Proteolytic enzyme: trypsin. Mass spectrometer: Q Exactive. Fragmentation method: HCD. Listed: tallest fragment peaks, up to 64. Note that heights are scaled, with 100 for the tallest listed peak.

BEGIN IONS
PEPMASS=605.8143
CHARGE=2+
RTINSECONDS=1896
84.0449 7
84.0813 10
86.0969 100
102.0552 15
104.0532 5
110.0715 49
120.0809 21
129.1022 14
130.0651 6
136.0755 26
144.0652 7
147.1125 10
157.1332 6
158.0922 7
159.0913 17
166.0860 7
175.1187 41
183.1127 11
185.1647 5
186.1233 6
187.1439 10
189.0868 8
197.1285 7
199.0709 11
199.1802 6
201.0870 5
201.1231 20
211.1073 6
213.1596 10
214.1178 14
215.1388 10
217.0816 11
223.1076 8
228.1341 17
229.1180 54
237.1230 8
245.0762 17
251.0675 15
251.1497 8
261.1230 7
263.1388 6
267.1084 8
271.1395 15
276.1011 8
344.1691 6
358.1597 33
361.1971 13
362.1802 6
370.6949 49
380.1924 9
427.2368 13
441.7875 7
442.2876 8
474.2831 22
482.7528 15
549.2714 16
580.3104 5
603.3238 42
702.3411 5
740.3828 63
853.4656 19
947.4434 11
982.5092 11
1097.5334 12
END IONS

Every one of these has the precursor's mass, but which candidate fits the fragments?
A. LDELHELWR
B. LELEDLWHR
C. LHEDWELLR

Best fit: A
Matched b and y ions by option: 13 for A, 3 for B and 5 for C.

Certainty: 99%
Explained peaks: Imm-E-H2O 84.0449 | Imm-L/I 86.0969 | Imm-E 102.0552 | Imm-H 110.0715 | y1-NH3 158.0922 | Imm-W 159.0913 | y1 175.1187 | a2 201.1231 | b2-H2O 211.1073 | internal-DE-CO 217.0816 | b2 229.1180 | internal-DE 245.0762 | internal-LH 251.1497 | internal-HE 267.1084 | y2-NH3 344.1691 | b3 358.1597 | y2 361.1971 | y5-NH3²⁺ 362.1802 | y5²⁺ 370.6949 | internal-ELH 380.1924 | y6²⁺ 427.2368 | y3 474.2831 | y7-H2O²⁺ 482.7528 | y8²⁺ 549.2714 | y4 603.3238 | y5 740.3828 | y6 853.4656 | y7 982.5092 | y8 1097.5334